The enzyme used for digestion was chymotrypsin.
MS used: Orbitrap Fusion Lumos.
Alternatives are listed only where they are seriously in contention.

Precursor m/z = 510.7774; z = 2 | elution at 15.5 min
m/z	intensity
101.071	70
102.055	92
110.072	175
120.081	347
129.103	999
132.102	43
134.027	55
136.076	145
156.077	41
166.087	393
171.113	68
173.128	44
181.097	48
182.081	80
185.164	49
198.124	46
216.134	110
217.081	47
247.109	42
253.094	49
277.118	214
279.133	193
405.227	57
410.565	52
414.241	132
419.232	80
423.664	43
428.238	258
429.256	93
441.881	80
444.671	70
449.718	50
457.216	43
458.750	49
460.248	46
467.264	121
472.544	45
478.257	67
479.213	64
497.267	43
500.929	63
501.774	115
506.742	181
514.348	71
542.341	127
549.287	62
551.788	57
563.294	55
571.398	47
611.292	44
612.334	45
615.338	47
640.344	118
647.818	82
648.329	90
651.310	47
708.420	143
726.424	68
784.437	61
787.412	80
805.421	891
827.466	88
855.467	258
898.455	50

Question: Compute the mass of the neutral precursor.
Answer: Using (m/z − 1.00728) × 2, the mass is 1019.540 Da.

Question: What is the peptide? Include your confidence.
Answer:
1. SKGRLPSEF	99%

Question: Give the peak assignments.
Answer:
- E immonium, 102.055
- F immonium, 120.081
- y1, 166.087
- b2-H2O, 198.124
- b2, 216.134
- internal SE, 217.081
- y2-H2O, 277.118
- b8-H2O++, 419.232
- b8++, 428.238
- b4, 429.256
- y8-NH3++, 458.750
- y8++, 467.264
- y4, 479.213
- prec-H2O++, 501.774
- a5, 514.348
- b5, 542.341
- b7-H2O, 708.420
- b7, 726.424
- y7-H2O, 787.412
- y7, 805.421
- b8, 855.467